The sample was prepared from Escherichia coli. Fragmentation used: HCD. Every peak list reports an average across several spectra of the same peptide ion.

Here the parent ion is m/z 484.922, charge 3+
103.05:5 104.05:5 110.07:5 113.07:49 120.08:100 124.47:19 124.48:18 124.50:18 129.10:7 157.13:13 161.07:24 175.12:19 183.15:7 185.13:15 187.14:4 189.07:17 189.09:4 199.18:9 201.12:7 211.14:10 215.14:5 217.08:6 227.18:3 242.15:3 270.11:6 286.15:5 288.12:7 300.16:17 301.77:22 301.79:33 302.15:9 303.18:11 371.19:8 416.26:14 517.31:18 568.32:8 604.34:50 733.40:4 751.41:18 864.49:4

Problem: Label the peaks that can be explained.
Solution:
175.12: y1 +R
303.18: y2 +Q
416.26: y3 +L
517.31: y4 +T
604.34: y5 +S
751.41: y6 +F
864.49: y7 +L
189.07: b2 +GM
302.15: b3 +L
286.15: y2-NH3
733.40: y6-H2O
161.07: a2
157.13: int. LA-CO
185.13: int. LA
187.14: int. TL-CO
189.09: int. ST
215.14: int. TL
217.08: int. TD
242.15: int. LQ
270.11: int. ATD-H2O
288.12: int. ATD
104.05: Imm-M
120.08: Imm-F

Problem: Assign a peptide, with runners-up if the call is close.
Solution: GMLATDLFSTLQR
Confidence: 99%
Could also be: n/a

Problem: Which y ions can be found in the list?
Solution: y1, y2, y3, y4, y5, y6 and y7.

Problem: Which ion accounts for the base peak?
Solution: m/z: 120.08 | Ion: Imm-F | Description: the immonium ion of phenylalanine